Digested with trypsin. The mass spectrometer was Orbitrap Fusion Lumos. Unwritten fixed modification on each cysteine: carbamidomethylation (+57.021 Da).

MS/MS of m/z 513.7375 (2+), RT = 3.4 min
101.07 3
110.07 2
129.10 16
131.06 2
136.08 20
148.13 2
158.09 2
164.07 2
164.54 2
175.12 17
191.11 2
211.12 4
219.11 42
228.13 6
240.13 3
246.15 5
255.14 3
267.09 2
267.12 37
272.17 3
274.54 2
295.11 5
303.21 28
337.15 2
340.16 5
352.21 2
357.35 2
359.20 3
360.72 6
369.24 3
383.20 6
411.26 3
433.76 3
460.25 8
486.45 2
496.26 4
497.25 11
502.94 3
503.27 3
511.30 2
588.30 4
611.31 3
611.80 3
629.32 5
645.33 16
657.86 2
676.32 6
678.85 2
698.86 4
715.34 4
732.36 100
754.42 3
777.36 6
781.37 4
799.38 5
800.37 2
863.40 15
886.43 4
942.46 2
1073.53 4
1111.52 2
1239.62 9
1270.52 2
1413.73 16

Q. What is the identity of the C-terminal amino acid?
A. Residue: arginine (R).

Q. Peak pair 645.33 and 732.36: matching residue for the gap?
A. Measured gap 87.03 versus residue mass 87.03: a match to serine (S).

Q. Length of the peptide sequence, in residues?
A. The peptide has 9 residues.

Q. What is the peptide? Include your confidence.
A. YMSGQTSPR (99%)

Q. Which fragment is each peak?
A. 175.12 (y1+), 272.17 (y2+), 359.20 (y3+), 460.25 (y4+), 588.30 (y5+), 645.33 (y6+), 732.36 (y7+), 863.40 (y8+), 295.11 (b2+), 158.09 (y1-NH3+), 255.14 (y2-NH3+), 715.34 (y7-NH3+), 267.12 (a2+), 101.07 (imm(Q)), 136.08 (imm(Y))

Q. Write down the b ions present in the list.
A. b2.

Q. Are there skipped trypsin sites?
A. None.

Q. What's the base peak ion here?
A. The ion y7+ gives the peak at m/z 732.36; it corresponds to the last 7 residues (SGQTSPR), charge 1+.